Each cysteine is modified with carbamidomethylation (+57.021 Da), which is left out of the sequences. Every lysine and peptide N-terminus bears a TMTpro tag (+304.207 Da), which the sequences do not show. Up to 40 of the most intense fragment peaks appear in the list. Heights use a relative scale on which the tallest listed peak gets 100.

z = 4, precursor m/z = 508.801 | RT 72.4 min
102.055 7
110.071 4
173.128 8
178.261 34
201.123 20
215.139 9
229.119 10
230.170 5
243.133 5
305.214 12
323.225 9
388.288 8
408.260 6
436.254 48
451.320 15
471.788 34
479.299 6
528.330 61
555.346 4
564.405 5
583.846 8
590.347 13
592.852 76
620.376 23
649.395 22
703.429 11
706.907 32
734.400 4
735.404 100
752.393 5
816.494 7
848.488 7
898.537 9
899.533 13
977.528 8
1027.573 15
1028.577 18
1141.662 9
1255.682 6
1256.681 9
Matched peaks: 735.404 [b4], 592.852 [y7^2], 528.330 [y6^2], 436.254 [b1], 471.788 [y5^2], 706.907 [y9^2], 620.376 [b3], 649.395 [y8^2], 201.123 [internal LD-CO], 451.320 [y1], 305.214 [whole tag], 229.119 [internal LD], 215.139 [internal IE-CO], 583.846 [y7-H2O^2], 977.528 [b6], 848.488 [b5], 102.055 [imm E], 408.260 [a1], 479.299 [a2], 243.133 [internal IE]
Proposed sequence: MALDIEIATYRK
Conf.: confident, 99%
Mods: only the fixed ones
Explained intensity: 72%
Cleavages seen: 7 of 11
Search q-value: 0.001
Observed mass: 2031.175 Da
Residues whose order the peaks leave open: A2-L3, A8-R11

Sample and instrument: Organism of origin: Mus musculus. The digestion used trypsin. The spectra come from Orbitrap Fusion Lumos, and fragmentation was by HCD.